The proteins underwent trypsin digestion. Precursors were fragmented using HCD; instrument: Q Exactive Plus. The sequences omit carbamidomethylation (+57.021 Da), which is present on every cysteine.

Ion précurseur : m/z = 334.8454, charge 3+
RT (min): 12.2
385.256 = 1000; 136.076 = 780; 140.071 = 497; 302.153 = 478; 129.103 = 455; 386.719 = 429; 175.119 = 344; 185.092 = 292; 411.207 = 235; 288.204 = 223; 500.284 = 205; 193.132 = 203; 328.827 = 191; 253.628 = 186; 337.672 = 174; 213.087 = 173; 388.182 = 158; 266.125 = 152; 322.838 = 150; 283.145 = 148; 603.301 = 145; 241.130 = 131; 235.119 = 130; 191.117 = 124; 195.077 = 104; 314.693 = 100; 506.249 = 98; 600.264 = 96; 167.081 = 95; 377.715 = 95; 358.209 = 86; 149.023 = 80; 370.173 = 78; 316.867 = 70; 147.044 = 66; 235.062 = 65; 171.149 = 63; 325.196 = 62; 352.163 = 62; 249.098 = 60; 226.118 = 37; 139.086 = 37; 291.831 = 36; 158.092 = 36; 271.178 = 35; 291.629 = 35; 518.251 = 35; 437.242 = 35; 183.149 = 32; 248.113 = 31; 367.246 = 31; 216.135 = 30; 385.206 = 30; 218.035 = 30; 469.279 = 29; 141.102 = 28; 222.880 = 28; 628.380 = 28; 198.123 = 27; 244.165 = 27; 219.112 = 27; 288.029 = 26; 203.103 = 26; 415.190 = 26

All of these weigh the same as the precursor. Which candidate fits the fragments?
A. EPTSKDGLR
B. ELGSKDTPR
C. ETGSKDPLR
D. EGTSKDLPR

(C)

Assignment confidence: very strong, 99%
Assigned peaks: 158.092 y1-NH3, 175.119 y1, 193.132 y3++, 203.103 a2, 213.087 b2-H2O, 271.178 y2-NH3, 288.204 y2, 291.831 y8+++, 314.693 y5++, 358.209 y6++, 367.246 y3-H2O, 377.715 y7-H2O++, 385.256 y3, 386.719 y7++, 388.182 internal-GSKD, 437.242 y8++, 500.284 y4, 600.264 b6-H2O, 628.380 y5